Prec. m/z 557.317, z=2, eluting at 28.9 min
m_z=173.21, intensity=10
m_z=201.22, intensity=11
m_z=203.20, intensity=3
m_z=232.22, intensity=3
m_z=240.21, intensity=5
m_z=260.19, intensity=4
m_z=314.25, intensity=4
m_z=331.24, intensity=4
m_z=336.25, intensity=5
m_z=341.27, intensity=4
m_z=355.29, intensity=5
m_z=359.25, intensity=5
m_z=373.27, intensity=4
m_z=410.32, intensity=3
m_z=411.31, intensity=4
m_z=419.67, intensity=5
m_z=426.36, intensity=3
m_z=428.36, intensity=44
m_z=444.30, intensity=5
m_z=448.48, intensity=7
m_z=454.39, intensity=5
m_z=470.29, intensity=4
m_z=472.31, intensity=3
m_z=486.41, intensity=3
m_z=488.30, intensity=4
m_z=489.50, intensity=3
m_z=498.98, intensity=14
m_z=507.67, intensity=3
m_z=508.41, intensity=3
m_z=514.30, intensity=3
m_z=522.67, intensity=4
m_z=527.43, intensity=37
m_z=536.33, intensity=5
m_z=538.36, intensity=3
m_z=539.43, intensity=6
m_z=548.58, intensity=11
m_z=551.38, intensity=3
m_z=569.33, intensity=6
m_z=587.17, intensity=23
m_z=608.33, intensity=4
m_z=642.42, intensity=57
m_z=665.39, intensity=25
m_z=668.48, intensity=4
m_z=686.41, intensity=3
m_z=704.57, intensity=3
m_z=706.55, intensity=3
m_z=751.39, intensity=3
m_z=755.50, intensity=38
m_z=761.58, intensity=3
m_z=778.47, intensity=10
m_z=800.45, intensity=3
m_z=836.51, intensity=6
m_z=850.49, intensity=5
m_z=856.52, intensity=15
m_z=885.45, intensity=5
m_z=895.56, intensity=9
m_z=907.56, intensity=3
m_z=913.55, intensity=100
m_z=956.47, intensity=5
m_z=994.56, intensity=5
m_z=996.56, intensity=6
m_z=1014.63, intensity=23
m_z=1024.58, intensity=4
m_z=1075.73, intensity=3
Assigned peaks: {"232.22": "y2", "428.36": "y4", "527.43": "y5", "642.42": "y6", "755.50": "y7", "856.52": "y8", "913.55": "y9", "1014.63": "y10", "201.22": "b2", "359.25": "b4", "472.31": "b5", "587.17": "b6", "686.41": "b7", "314.25": "y3-NH3", "410.32": "y4-H2O", "411.31": "y4-NH3", "895.56": "y9-H2O", "996.56": "y10-H2O", "498.98": "y10-H2O 2+", "240.21": "b3-H2O", "341.27": "b4-H2O", "454.39": "b5-H2O", "569.33": "b6-H2O", "668.48": "b7-H2O", "173.21": "a2", "444.30": "a5", "548.58": "precursor-H2O 2+"}
Sequence: VTGTLDVPVGR
Confidence: 0.99
PTMs: none
Calculated monoisotopic mass: 1112.6190 Da
Intensity explained: 73%
Cleavages seen: 8 of 10

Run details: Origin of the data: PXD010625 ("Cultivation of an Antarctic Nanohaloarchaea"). The sample: run type: fraction series; organism: Candidatus Nanohaloarchaeum antarcticus with Halorubrum lacusprofundi (enrichment co-culture); material: cells (whole cell protein extract); extract: SDS-PAGE gel slice, in-gel trypsin digest; fraction: gel slice below 52 kDa. For digestion, trypsin was used. The peptides were measured on Orbitrap Fusion Lumos. Fragment tolerance: 0.5 m/z.